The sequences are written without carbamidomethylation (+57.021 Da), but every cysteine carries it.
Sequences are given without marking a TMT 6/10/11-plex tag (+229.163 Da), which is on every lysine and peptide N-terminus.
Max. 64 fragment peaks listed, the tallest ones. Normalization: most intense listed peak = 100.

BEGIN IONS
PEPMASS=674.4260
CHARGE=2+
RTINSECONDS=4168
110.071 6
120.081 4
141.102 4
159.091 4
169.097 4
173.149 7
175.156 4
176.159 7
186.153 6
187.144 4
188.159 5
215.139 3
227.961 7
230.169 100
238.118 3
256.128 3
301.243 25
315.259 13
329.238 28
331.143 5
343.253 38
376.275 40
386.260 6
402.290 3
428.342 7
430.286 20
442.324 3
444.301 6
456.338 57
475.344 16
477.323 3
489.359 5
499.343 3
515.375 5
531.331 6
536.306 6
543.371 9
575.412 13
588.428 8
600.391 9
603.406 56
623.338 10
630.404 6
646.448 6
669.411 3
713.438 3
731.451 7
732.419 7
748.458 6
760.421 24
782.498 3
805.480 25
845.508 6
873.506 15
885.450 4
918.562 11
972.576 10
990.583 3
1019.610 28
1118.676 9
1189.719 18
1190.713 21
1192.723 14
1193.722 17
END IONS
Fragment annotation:
* 376.275 = y1 +K
* 475.344 = y2 +V
* 588.428 = y3 +L
* 748.458 = y4 +C
* 805.480 = y5 +G
* 918.562 = y6 +L
* 1019.610 = y7 +T
* 329.238 = b1 +V
* 430.286 = b2 +T
* 543.371 = b3 +L
* 600.391 = b4 +G
* 760.421 = b5 +C
* 873.506 = b6 +L
* 972.576 = b7 +V
* 301.243 = a1
* 402.290 = a2
* 515.375 = a3
* 845.508 = a6
* 331.143 = int(LGC)
* 230.169 = cleaved tag
Top candidate: VTLGCLVK (confidence 99%)
Mods: only the fixed ones
Error: +1.0 ppm

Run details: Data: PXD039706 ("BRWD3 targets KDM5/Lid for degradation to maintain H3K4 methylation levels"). The sample comes from Drosophila melanogaster. Sample conditions: material: embryos; time: 18-24 h after egg laying; extract: anti-HA immunoprecipitation; mixed conditions: BRWD3-HA IP and Oregon-R control IP, 3 replicates each. Peptides were generated by digestion with trypsin. Spectra from Orbitrap Fusion, fragmentation method HCD.